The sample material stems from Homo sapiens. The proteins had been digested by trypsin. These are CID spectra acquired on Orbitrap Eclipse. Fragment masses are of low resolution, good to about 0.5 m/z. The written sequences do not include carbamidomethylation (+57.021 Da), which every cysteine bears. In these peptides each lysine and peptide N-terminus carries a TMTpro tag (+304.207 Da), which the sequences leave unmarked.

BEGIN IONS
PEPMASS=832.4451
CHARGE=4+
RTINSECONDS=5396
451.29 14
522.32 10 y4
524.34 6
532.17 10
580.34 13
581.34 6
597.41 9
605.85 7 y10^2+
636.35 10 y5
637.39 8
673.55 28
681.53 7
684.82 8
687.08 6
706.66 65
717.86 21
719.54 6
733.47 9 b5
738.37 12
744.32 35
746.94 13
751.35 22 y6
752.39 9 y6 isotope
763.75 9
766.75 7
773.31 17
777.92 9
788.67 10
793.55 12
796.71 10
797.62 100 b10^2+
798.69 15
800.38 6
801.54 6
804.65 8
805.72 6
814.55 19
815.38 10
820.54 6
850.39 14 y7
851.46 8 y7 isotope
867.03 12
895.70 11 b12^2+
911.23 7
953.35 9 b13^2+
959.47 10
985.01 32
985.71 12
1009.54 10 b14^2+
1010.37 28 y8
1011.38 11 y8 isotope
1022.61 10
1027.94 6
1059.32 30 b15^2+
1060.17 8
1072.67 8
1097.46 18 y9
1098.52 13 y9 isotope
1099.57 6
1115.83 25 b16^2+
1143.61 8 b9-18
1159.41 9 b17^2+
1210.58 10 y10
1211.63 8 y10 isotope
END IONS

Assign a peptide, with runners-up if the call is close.
ISNGGLEEGKPVDLVLSCVDNFEAR
Assignment confidence: 0.99
Close rivals: none found

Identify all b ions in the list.
b5, b10, b12, b13, b14, b15, b16 and b17.